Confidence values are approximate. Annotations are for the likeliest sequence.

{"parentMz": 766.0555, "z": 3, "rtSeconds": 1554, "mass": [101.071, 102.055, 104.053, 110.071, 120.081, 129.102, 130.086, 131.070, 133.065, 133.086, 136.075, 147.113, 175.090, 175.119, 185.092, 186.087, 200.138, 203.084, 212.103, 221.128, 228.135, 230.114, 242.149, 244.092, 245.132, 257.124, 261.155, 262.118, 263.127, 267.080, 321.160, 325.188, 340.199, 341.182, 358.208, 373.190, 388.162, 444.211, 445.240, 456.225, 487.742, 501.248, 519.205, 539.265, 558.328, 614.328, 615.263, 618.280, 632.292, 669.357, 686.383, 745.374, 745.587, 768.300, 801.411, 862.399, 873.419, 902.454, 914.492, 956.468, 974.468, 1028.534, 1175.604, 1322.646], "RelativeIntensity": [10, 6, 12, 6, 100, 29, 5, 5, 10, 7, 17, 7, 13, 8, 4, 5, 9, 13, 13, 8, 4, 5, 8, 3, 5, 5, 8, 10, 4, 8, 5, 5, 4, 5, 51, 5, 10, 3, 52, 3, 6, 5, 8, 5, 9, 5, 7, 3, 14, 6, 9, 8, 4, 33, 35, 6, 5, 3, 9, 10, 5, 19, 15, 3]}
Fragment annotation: 147.113 [y1 +K], 261.155 [y2 +N], 358.208 [y3 +P], 445.240 [y4 +S], 558.328 [y5 +I], 686.383 [y6 +Q], 801.411 [y7 +D], 914.492 [y8 +I], 1028.534 [y9 +N], 1175.604 [y10 +F], 203.084 [b2 +MA], 388.162 [b4 +GQ], 519.205 [b5 +M], 632.292 [b6 +L], 745.374 [b7 +L], 129.102 [y1-18], 130.086 [y1-17], 340.199 [y3-18], 341.182 [y3-17], 669.357 [y6-17], 615.263 [b6-17], 956.468 [b9-18], 175.090 [a2], 185.092 [int(SP)], 186.087 [int(GQ)], 200.138 [int(NI-28)], 212.103 [int(PN)], 228.135 [int(NI)], 230.114 [int(QT)], 242.149 [int(LQ)], 244.092 [int(DQ)], 245.132 [int(ML)], 257.124 [int(AGQ)], 262.118 [int(FN)], 373.190 [int(QML)], 444.211 [int(DQIS)], 101.071 [immonium Q], 104.053 [immonium M], 120.081 [immonium F]
Suggested sequence: MAGQMLLQTFFNIDQISPNK
Match confidence: 0.99
Other possibilities: none
Formula: C102H162N26O30S2
Monoisotopic mass: 2295.1392 Da
Bonds covered: 15 of 19
Measured neutral mass: 2295.145 Da

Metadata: Organism of origin: Homo sapiens. Protease: trypsin. How were the ions fragmented? By HCD.